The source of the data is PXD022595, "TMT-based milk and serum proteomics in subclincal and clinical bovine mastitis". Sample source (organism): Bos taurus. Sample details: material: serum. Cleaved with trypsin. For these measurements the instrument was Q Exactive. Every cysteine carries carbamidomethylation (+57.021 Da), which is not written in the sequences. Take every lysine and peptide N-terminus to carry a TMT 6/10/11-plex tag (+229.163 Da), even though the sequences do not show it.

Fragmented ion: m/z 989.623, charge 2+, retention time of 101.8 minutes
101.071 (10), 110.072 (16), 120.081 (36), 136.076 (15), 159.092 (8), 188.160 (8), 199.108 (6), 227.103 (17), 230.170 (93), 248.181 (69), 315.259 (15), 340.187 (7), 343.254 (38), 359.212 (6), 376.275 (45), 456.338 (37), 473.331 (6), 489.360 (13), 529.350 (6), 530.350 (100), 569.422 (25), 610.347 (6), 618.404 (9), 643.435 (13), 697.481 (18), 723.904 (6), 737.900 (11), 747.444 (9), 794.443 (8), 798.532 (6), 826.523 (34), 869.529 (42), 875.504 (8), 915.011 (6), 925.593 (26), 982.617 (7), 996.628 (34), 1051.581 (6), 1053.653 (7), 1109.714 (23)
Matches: {"LLLQEVALPEIPGK": "99%"}
Calculated monoisotopic mass: 1977.2280 Da
Share of listed intensity explained: 71%
Taxon: Bos taurus
Neutral mass: 1977.231 Da
Stretches of unproven order: P9-E10, P12-G13
Fragment ions:
ion	m/z
imm. Q	101.071
PE-CO internal	199.108
PE internal	227.103
cleaved tag	230.170
a1	315.259
LPE internal	340.187
b1	343.254
y1	376.275
b2	456.338
y3	530.350
b3	569.422
y4	643.435
b4	697.481
a5	798.532
b5	826.523
y6	869.529
b6	925.593
y7	982.617
b7	996.628
y8	1053.653
b8	1109.714